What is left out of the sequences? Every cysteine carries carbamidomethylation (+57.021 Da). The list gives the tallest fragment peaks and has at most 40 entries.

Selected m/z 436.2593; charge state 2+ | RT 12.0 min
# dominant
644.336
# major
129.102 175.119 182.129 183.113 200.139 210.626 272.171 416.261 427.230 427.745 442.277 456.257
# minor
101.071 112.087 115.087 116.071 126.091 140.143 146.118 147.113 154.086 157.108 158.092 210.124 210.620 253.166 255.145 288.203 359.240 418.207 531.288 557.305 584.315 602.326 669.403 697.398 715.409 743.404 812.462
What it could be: {"RIAN[+0.9840]QIR": "99%"}
Chemical formula: C36H66N14O11
Theoretical neutral mass: 870.5035 Da
Backbone bonds with an ion: 6 of 6
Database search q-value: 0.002
Measured neutral mass: 870.504 Da
Matched peaks: [(101.071, "Q immonium"), (112.087, "R-NH3 immonium"), (157.108, "y1-H2O"), (158.092, "y1-NH3"), (175.119, "y1"), (253.166, "b2-NH3"), (288.203, "y2"), (416.261, "y3"), (427.745, "p-NH3^2+"), (456.257, "b4"), (531.288, "y4"), (584.315, "b5"), (602.326, "y5"), (669.403, "a6"), (697.398, "b6"), (715.409, "y6")]

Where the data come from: A palaeoproteomic workflow was tested on laboratory paint reconstructions (mock-ups with egg or animal glue binders and various pigments, sampled as large and small samples) and then applied to micro-samples from a 15th-century panel painting to identify proteinaceous binders and their species of origin. This run is the large sample from paint mock-up C. Extraction in GuHCl/TCEP/CAA/Tris buffer at 80 °C, LysC and trypsin digestion, C18 stage-tip cleanup; nanoLC-MS/MS on Orbitrap (Q Exactive HF/HF-X), data-dependent top-10 HCD, positive mode. Experimental condition: material: paint reconstruction (mock-up). The sample was digested using trypsin. Precursors were fragmented using HCD.